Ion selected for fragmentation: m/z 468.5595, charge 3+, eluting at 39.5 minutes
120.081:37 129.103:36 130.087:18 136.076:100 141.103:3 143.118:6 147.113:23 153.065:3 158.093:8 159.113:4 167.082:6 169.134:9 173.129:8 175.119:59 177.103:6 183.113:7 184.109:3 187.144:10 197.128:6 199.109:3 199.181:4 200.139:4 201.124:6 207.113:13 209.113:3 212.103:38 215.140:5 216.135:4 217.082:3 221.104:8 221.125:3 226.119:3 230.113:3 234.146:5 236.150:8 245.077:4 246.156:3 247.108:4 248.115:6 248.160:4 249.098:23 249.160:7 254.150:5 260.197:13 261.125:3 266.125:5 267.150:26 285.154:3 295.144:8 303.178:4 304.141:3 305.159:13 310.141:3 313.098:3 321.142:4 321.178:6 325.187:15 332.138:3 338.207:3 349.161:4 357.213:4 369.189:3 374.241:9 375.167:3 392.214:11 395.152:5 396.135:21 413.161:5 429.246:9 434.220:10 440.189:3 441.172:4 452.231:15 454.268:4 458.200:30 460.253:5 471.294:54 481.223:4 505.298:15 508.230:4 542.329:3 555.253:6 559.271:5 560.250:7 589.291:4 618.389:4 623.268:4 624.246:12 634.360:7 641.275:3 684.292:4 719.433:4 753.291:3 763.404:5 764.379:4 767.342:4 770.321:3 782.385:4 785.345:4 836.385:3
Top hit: QHM(ox)LDEYPNLK
Reliability: high, 99%
Modifications: oxidation on M3 | Error: +1.1 ppm | Matched intensity: 42% | Bonds covered: 8 of 10 | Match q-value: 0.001 | Precursor neutral mass: 1402.657 Da | Residues whose order the peaks leave open: Q1-H2, L4-D5
Matched peaks: 136.076 -> Imm-Y, 471.294 -> y4, 129.103 -> y1-H2O, 147.113 -> y1, 249.098 -> b2-NH3, 396.135 -> b3-NH3, 130.087 -> y1-NH3, 325.187 -> internal PNL, 260.197 -> y2, 624.246 -> b5-NH3, 374.241 -> y3, 236.150 -> y4(2+), 634.360 -> y5, 248.115 -> b2-H2O, 266.125 -> b2, 763.404 -> y6, 395.152 -> b3-H2O, 413.161 -> b3, 508.230 -> b4-H2O, 357.213 -> y3-NH3, 349.161 -> b3-CH4SO, 454.268 -> y4-NH3, 623.268 -> b5-H2O, 321.142 -> b5(2+), 770.321 -> b6, 375.167 -> internal YPN, 753.291 -> b6-NH3, 641.275 -> b5

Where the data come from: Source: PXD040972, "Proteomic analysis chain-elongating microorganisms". Conditions of this sample: organism: Clostridium kluyveri-dominated enrichment culture; material: cell pellet; medium: mineral medium. The peptides come from proteins digested with trypsin. The fragmentation method was HCD, and the measurements were made on Q Exactive.